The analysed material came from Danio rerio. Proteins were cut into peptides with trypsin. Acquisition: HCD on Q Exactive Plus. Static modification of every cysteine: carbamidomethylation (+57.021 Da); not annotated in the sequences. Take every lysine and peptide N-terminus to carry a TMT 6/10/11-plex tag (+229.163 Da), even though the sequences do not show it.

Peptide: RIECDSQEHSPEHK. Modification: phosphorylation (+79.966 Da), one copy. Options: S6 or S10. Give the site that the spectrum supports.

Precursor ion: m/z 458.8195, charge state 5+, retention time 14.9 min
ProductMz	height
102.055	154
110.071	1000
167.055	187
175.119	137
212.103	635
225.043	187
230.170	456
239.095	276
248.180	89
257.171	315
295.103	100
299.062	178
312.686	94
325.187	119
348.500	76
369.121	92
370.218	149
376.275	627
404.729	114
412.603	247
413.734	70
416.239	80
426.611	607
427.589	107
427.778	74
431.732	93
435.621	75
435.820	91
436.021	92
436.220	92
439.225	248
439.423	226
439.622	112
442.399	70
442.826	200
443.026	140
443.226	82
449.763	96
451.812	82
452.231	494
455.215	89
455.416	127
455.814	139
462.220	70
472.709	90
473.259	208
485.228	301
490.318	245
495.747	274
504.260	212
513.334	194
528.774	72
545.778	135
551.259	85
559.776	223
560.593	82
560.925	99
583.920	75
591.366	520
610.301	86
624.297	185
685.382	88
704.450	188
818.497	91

The modification must be on S10, not on S6, to fit b6(2+) at 495.747, b7(2+) at 559.776 and b8(2+) at 624.297. The site is S10, that is, RIECDSQEHS[+79.9663]PEHK.

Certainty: 99%
Explained peaks:
imm. E: 102.06
imm. H: 110.07
cleaved tag: 230.17
y2(2+): 257.17
y3-H2O(2+): 312.69
y6(3+): 348.50
y4(2+): 370.22
y1: 376.28
y5-H3PO4(2+): 404.73
prec-H3PO4(5+): 439.23
prec-H3PO4(5+) M+1: 439.42
prec-H3PO4(5+) M+2: 439.62
b5-H2O(2+): 443.23
b5(2+): 452.23
prec-H2O(5+): 455.22
prec-NH3(5+): 455.42
b9(3+): 462.22
y6-H3PO4(2+): 473.26
b6(2+): 495.75
y2: 513.33
b7-NH3(2+): 551.26
b7(2+): 559.78
b8(2+): 624.30